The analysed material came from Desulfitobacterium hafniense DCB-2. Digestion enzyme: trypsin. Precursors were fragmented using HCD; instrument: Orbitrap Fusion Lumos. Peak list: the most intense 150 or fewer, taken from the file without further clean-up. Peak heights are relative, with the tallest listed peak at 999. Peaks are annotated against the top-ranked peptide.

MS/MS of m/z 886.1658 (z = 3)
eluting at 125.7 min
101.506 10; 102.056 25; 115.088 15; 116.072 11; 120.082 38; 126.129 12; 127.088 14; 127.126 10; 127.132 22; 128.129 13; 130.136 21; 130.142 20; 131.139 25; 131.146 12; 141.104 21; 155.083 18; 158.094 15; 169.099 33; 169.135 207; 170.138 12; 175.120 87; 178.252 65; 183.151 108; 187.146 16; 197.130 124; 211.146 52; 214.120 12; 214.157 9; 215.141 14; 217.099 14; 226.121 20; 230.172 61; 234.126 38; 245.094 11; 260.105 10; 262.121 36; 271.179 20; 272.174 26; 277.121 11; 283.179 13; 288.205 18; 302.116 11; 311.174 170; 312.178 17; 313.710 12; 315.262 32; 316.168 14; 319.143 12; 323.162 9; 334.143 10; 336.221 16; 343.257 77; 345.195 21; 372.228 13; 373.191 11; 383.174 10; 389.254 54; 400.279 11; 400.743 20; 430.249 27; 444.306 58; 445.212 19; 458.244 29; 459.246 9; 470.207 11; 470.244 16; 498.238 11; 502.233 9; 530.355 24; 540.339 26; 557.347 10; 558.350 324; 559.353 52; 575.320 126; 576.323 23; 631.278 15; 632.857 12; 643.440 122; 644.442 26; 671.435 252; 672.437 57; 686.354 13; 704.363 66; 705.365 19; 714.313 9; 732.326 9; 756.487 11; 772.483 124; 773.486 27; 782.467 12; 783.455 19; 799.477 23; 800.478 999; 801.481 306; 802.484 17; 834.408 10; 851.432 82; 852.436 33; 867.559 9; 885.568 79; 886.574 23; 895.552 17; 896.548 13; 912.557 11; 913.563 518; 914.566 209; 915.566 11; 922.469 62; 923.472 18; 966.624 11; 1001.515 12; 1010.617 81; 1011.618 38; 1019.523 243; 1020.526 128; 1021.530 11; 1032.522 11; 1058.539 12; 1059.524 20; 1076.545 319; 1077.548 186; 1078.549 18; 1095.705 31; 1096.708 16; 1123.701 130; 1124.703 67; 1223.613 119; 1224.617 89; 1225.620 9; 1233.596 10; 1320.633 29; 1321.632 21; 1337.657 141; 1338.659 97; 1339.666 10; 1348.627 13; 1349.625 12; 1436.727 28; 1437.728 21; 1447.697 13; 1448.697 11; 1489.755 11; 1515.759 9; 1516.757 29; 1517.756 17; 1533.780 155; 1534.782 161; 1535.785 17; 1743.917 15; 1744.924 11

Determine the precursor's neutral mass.
2655.476 Da = 3 × (m/z − 1.00728).

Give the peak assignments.
175.120 → y1 +R
288.205 → y2 +I
389.254 → y3 +T
575.320 → y5 +GE
704.363 → y6 +E
851.432 → y7 +F
922.469 → y8 +A
1019.523 → y9 +P
1076.545 → y10 +G
1223.613 → y11 +F
1337.657 → y12 +N
1436.727 → y13 +V
1533.780 → y14 +P
1743.917 → y16 +PI
343.257 → b1 +[+229.1629]-L
444.306 → b2 +T
558.350 → b3 +N
671.435 → b4 +I
800.478 → b5 +E
913.563 → b6 +I
1010.617 → b7 +P
1123.701 → b8 +I
158.094 → y1-NH3
271.179 → y2-NH3
372.228 → y3-NH3
686.354 → y6-H2O
834.408 → y7-NH3
1001.515 → y9-H2O
1058.539 → y10-H2O
1059.524 → y10-NH3
1320.633 → y12-NH3
1515.759 → y14-H2O
1516.757 → y14-NH3
540.339 → b3-H2O
782.467 → b5-H2O
783.455 → b5-NH3
895.552 → b6-H2O
315.262 → a1
530.355 → a3
643.440 → a4
772.483 → a5
885.568 → a6
1095.705 → a8
127.088 → int GP-CO
141.104 → int PA-CO
155.083 → int GP
169.099 → int PA
169.135 → int PV-CO
183.151 → int IP-CO
187.146 → int TI-CO
197.130 → int PV
211.146 → int IP
214.120 → int VN
215.141 → int TI
226.121 → int GPA
234.126 → int NF-CO
262.121 → int NF
277.121 → int FE
311.174 → int PVN
316.168 → int PAF
319.143 → int NFG
334.143 → int FEG
373.191 → int FGPA
445.212 → int PAFE
458.244 → int PVNF
502.233 → int PAFEG
631.278 → int PAFEGE
102.056 → imm(E)
120.082 → imm(F)
230.172 → tag ion
126.129 → reporter
127.126 → reporter
127.132 → reporter
128.129 → reporter
130.136 → reporter
130.142 → reporter
131.139 → reporter
131.146 → reporter
170.138 → int PV-CO 13C
312.178 → int PVN 13C
459.246 → int PVNF 13C
559.353 → b3 13C
576.323 → y5 13C
644.442 → a4 13C
672.437 → b4 13C
705.365 → y6 13C
773.486 → a5 13C
801.481 → b5 13C
802.484 → b5 13C2
852.436 → y7 13C
886.574 → a6 13C
896.548 → b6-H2O 13C
914.566 → b6 13C
915.566 → b6 13C2
923.472 → y8 13C
1011.618 → b7 13C
1020.526 → y9 13C
1021.530 → y9 13C2
1077.548 → y10 13C
1078.549 → y10 13C2
1096.708 → a8 13C
1124.703 → b8 13C
1224.617 → y11 13C
1225.620 → y11 13C2
1321.632 → y12-NH3 13C
1338.659 → y12 13C
1339.666 → y12 13C2
1437.728 → y13 13C
1517.756 → y14-NH3 13C
1534.782 → y14 13C
1535.785 → y14 13C2
1744.924 → y16 13C

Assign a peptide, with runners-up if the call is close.
- [+229.1629]-LTNIEIPIPVNFGPAFEGETIR (confidence 0.99)

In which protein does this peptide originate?
CO-methylating acetyl-CoA synthase (Dhaf_2797, B8FXA2), residues 310 to 331.

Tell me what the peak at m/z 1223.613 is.
The peak at m/z 1223.613 is assigned to y11, which represents the last 11 residues (FGPAFEGETIR), charge 1+.